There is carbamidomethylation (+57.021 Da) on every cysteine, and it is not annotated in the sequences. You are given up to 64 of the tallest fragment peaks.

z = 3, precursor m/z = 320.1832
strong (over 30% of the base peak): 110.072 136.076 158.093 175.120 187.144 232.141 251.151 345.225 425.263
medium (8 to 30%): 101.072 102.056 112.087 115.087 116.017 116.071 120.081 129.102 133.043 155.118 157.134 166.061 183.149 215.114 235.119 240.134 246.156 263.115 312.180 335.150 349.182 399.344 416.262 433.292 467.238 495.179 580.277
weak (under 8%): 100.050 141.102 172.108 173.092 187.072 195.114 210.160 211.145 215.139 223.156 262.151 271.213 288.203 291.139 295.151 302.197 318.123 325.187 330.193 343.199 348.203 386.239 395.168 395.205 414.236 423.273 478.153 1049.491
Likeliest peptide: KVDAEAIGR (confidence 99%)
PTMs: none | Molecular formula: C40H71N13O14 | Calculated mass: 957.5243 Da | Mass error: +3.6 ppm | Matched intensity: 35% | Cleavages seen: 6 of 8 | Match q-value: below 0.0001 | Source protein: Outer membrane protein (HMPREF9195_01346, A0AA87NLU8) | Neutral mass: 957.528 Da | Order taken from the database: K1-D3
Fragment matches:
175.120 → y1
232.141 → y2
345.225 → y3
416.262 → y4
343.199 → b3
414.236 → b4
158.093 → y1-NH3
215.114 → y2-NH3
210.160 → b2-H2O
211.145 → b2-NH3
325.187 → b3-H2O
386.239 → a4
102.056 → Imm-E
112.087 → Imm-R-NH3

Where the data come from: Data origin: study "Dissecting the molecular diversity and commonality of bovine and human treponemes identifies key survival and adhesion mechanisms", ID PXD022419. Conditions of this sample: material: cell pellet. Proteins were digested with trypsin. MS used: Q Exactive.